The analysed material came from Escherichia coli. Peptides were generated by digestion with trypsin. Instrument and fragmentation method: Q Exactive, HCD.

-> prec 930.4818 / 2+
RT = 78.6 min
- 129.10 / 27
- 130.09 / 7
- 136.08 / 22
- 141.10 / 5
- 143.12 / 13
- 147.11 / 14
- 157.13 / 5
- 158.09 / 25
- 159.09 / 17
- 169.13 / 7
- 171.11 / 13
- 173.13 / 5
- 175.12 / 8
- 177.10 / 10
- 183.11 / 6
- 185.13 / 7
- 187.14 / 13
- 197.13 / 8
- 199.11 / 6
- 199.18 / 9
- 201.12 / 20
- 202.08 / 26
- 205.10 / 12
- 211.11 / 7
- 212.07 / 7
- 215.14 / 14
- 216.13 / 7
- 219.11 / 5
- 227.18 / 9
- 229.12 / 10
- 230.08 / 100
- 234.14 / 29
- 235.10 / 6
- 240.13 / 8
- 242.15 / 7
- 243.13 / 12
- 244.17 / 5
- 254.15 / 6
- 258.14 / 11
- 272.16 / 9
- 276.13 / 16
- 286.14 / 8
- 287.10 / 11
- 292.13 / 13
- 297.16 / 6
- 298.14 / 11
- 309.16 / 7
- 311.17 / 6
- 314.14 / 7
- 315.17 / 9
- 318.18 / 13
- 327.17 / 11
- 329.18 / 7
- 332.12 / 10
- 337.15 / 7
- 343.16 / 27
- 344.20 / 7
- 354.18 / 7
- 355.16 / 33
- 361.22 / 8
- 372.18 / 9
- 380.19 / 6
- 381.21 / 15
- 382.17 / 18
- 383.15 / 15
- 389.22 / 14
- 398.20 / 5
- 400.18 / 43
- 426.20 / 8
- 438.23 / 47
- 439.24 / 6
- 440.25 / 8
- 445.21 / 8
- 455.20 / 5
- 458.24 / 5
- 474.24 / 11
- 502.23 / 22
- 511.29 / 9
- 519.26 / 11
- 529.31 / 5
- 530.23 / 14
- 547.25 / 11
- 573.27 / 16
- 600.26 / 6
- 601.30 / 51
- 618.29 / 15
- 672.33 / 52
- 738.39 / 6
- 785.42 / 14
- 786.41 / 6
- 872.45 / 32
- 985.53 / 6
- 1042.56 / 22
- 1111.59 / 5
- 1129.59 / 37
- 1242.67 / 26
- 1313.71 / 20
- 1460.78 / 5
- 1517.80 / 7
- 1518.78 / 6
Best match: (+57.02)-GDLGFALSGISIAYGFSK (60%); else GD(+57.02)LGFALSGISIAYGFSK (10%)
Observed mass: 1858.949 Da
Peak labels (first sequence):
mz,ion
129.10,y1-H2O
130.09,y1-NH3
136.08,imm. Y
143.12,internal-LG-CO
147.11,y1
157.13,internal-AL-CO
171.11,internal-LG
173.13,internal-LS-CO
177.10,internal-GF-CO
183.11,internal-LS-H2O
185.13,internal-AL
201.12,internal-LS
202.08,a2
205.10,internal-GF
212.07,b2-H2O
216.13,y2-H2O
219.11,internal-FA
229.12,internal-DL
230.08,b2
234.14,y2
240.13,internal-LSG-H2O
254.15,internal-ALS-H2O
258.14,internal-LSG
272.16,internal-ALS
276.13,internal-GFA
286.14,internal-DLG
292.13,internal-AYG
315.17,a3
318.18,internal-LGF
329.18,internal-ALSG
343.16,b3
381.21,y3
382.17,b4-H2O
389.22,internal-LGFA
400.18,b4
438.23,y4
455.20,internal-YGFS
519.26,a5
547.25,b5
601.30,y5
618.29,b6
672.33,y6
785.42,y7
872.45,y8
985.53,y9
1042.56,y10
1129.59,y11
1242.67,y12
1313.71,y13
1460.78,y14
1517.80,y15